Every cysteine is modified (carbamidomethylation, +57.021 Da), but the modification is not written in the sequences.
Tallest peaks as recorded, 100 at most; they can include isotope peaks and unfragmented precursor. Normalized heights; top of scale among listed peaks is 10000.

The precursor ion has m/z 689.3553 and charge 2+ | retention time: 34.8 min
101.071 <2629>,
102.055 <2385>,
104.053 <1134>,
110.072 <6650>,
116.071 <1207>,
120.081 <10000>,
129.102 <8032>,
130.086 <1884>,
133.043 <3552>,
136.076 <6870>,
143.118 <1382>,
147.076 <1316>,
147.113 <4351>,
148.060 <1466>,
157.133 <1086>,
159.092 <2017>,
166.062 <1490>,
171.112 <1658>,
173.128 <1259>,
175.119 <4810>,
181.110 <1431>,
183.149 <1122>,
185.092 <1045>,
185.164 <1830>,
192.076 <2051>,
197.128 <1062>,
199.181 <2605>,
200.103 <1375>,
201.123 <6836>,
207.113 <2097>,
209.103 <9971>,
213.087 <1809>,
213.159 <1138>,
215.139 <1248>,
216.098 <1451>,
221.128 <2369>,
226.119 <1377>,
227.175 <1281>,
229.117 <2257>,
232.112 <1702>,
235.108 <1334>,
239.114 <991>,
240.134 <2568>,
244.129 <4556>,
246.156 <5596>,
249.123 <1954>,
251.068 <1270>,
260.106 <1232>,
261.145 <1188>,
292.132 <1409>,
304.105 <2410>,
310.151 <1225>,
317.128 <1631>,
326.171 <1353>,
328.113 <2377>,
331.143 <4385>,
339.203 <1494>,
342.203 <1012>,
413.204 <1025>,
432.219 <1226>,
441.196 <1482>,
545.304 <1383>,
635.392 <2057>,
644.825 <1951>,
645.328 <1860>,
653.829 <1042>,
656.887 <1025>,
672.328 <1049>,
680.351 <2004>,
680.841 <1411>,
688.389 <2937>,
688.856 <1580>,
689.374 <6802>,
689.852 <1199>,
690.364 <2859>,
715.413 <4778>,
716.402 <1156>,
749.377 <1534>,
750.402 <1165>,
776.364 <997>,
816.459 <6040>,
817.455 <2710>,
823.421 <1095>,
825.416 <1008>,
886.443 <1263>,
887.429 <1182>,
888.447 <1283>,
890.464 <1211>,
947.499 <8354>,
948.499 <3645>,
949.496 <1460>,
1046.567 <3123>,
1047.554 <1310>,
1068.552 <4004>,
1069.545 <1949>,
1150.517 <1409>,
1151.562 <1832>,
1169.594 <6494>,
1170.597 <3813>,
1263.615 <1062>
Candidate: AHTGNFDFLSLR (strong)
Calculated mass: 1376.6837 Da; Mass error: +9.0 ppm; Share of listed intensity explained: 24%; Cleavages seen: 5 of 11; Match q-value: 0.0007
Peak identities:
ion	m/z
imm(F)	120.081
b2	209.103
imm(H)	110.072
y10	1169.594
y1	175.119
y9	1068.552
y10 M+1	1170.597
y5	635.392
precursor-H2O^2	680.351
y11-H2O^2	644.825
y11-H2O^2 M+1	645.328
a2	181.110
precursor-NH3^2	680.841
b3	310.151
y11^2	653.829
Probable co-eluting peptide: IGCVMTGLIADAR (2+), giving b2 171.112, y2 246.156, b3 331.143, y4 432.219, y5 545.304, y7 715.413, y8 816.459, y9 947.499, y10 1046.567, y12 1263.615

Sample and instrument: The sample originates from Pocillopora acuta. The sample: material: whole larvae (pool of 10); time: stage 4 settler. The protease here was trypsin. Fragment spectra were generated by HCD and measured on Q Exactive HF.